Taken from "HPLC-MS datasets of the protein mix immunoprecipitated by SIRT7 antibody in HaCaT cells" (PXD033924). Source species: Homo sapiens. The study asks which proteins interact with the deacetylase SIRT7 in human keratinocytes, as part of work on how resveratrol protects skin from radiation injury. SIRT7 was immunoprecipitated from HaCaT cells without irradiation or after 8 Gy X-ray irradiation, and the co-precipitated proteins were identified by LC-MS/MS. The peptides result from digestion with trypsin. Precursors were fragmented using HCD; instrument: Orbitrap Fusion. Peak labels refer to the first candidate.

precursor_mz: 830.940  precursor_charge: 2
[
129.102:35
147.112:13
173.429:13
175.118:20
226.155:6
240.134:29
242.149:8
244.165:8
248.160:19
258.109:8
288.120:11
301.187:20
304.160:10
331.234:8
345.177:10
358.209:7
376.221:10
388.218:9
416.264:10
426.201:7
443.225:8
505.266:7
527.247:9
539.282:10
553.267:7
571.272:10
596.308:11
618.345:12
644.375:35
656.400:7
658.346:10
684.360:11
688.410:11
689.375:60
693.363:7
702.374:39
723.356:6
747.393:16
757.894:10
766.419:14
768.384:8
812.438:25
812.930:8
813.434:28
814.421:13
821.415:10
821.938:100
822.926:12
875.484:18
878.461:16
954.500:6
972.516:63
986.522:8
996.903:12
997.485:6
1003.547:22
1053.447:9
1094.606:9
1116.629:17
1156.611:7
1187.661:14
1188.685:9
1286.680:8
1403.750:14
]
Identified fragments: 147.112 is y1+ +K, 248.160 is y2+ +T, 376.221 is y3+ +Q, 505.266 is y4+ +E, 618.345 is y5+ +L, 747.393 is y6+ +E, 875.484 is y7+ +K, 1003.547 is y8+ +Q, 1116.629 is y9+ +I, 1187.661 is y10+ +A, 1403.750 is y12+ +SE, 702.374 is y12++, 766.419 is y13++ +K, 345.177 is b3+ +EKS, 658.346 is b6+ +EAI, 1156.611 is b10+, 757.894 is b13++ +EQT, 129.102 is y1-H2O+, 358.209 is y3-H2O+, 986.522 is y8-NH3+, 693.363 is y12-H2O++, 240.134 is b2-H2O+, 527.247 is b5-H2O+, 768.384 is b7-H2O+, 821.938 is precursor-H2O++, 242.149 is int IQ, 258.109 is int EQ, 288.120 is int SEA
Best hit: EKSEAIQKELEQTK
Probability correct: 0.99
PTMs: none
Theoretical neutral mass: 1659.8679 Da
Intensity explained: 48%
Cleavages seen: 13 of 13
Taxon: Homo sapiens